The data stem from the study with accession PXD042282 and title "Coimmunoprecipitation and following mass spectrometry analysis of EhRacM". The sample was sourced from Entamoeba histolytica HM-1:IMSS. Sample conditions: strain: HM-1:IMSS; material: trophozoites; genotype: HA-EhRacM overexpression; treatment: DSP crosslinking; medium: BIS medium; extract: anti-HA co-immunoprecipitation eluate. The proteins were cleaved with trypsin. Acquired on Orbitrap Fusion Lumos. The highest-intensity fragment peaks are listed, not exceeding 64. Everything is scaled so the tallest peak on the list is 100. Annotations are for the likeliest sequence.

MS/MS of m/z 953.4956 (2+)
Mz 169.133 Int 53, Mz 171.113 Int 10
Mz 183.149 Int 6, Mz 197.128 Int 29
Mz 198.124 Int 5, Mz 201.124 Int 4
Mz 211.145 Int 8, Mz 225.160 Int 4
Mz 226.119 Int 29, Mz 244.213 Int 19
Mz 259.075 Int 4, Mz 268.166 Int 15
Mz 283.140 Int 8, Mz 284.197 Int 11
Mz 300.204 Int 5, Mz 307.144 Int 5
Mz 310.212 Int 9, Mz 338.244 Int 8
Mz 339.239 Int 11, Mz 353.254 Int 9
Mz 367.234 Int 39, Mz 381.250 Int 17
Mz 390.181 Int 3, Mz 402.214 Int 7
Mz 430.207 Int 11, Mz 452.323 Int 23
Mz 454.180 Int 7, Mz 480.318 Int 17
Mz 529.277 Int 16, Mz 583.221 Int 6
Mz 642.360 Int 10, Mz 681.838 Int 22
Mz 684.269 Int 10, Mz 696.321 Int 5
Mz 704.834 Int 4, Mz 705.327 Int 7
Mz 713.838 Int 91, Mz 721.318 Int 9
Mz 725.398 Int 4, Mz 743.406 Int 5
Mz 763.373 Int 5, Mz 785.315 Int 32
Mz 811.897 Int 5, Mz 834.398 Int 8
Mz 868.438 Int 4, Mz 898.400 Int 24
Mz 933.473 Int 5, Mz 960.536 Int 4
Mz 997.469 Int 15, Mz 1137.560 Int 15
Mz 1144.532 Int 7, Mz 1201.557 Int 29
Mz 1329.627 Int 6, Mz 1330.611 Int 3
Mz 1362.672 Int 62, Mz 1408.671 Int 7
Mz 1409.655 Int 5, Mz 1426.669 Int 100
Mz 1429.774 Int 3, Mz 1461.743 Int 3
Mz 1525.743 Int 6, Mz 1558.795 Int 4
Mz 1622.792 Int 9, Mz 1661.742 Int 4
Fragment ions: 169.13 PV-CO internal | 171.11 b2+ | 183.15 LP-CO internal | 197.13 PV internal | 198.12 PQ-CO internal | 211.15 LP internal | 226.12 PQ internal | 268.17 GLP internal | 283.14 PQG internal | 284.20 b3+ | 307.14 y2+ | 310.21 LPV internal | 353.25 a4+ | 367.23 GLPV internal | 381.25 b4+ | 390.18 y3-CH4SO+ | 430.21 PQGF internal | 452.32 a5+ | 454.18 y3+ | 480.32 b5+ | 529.28 PQGFV internal | 583.22 y4+ | 642.36 PQGFVI internal | 681.84 y12-CH4SO++ | 684.27 y5+ | 704.83 y12-H2O++ | 705.33 y12-NH3++ | 713.84 y12++ | 721.32 y6-CH4SO+ | 763.37 y13++ | 785.32 y6+ | 811.90 y14++ | 834.40 y7-CH4SO+ | 868.44 y15++ | 898.40 y7+ | 933.47 y8-CH4SO+ | 997.47 y8+ | 1137.56 y10-CH4SO+ | 1144.53 y9+ | 1201.56 y10+ | 1329.63 y11+ | 1362.67 y12-CH4SO+ | 1408.67 y12-H2O+ | 1409.66 y12-NH3+ | 1426.67 y12+ | 1461.74 y13-CH4SO+ | 1525.74 y13+ | 1558.80 y14-CH4SO+ | 1622.79 y14+
Best hit: IGLPVPQGFVITTEM(ox)C(cam)K (confidence 0.99)
Monoisotopic mass: 1904.9740 Da
Error: +1.4 ppm
Intensity explained: 91%